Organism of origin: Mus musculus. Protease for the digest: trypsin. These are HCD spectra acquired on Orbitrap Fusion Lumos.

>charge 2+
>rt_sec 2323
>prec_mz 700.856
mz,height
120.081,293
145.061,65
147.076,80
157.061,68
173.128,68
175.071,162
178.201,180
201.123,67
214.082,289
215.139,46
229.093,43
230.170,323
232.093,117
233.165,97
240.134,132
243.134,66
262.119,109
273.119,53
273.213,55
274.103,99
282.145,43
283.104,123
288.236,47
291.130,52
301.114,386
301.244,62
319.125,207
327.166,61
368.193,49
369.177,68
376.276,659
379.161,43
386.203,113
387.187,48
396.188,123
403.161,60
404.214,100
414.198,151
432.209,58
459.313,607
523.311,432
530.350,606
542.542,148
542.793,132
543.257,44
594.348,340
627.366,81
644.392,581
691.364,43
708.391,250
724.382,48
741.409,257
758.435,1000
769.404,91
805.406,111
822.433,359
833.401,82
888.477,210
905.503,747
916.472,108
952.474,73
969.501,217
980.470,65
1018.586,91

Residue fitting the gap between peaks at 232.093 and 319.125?
The spacing comes out at 87.032. That corresponds to serine (S), residue mass 87.032.

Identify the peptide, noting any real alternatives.
SSGSLFNNAM[Oxidation]K[TMT6plex] (high)

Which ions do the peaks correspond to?
376.276 y(1); 523.311 y(2); 594.348 y(3); 708.391 y(4); 822.433 y(5); 969.501 y(6); 175.071 b(2); 232.093 b(3); 319.125 b(4); 432.209 b(5); 459.313 y(2)-CH4SO; 530.350 y(3)-CH4SO; 644.392 y(4)-CH4SO; 691.364 y(4)-NH3; 758.435 y(5)-CH4SO; 805.406 y(5)-NH3; 905.503 y(6)-CH4SO; 952.474 y(6)-NH3; 1018.586 y(7)-CH4SO; 157.061 b(2)-H2O; 214.082 b(3)-H2O; 301.114 b(4)-H2O; 414.198 b(5)-H2O; 147.076 a(2); 291.130 a(4); 404.214 a(5); 120.081 imm. F; 230.170 tag ion

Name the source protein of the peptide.
Murinoglobulin-1 (Mug1, P28665), residues 1084 to 1094 (other genes whose proteins hold it: 1).

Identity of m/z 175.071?
Peak m/z 175.071 -> b(2): the first 2 residues (SS), charge 1+.